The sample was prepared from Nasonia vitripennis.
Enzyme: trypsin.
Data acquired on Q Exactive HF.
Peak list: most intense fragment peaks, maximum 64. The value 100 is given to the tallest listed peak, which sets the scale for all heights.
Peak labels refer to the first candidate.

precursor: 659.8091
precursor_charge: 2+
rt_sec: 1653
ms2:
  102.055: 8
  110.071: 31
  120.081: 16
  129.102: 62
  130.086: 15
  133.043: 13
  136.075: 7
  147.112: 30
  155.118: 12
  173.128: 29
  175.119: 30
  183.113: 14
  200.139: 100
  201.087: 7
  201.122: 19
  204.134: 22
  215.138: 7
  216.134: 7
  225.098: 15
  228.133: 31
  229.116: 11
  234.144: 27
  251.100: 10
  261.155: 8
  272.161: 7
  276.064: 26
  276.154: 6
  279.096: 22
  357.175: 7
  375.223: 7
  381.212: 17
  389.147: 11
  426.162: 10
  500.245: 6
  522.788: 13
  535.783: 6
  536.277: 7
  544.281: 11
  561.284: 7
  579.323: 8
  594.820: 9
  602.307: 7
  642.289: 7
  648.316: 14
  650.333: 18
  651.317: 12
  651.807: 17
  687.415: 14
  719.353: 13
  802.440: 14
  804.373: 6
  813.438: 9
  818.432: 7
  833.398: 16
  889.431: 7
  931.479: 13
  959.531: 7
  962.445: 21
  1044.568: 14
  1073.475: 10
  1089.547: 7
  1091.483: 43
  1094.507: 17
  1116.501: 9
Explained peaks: E immonium at 102.06, y1-H2O at 129.10, y1-NH3 at 130.09, y1 at 147.11, a2 at 200.14, b2 at 228.13, y2 at 276.15, b3 at 357.18, y3 at 375.22, y5 at 561.28, y6 at 648.32, y7 at 719.35, y8 at 833.40, y9 at 962.45, y10-H2O at 1073.48, y10 at 1091.48
Assignment: NIEENASADVEK
Confidence in the match: secure, 99%
Runners-up: none close
Molecular formula: C53H87N15O24
Calculated monoisotopic mass: 1317.6048 Da
From protein: Ras-related protein Rab-8A (100115259, A0A7M7GDA6)
Residues: 105-116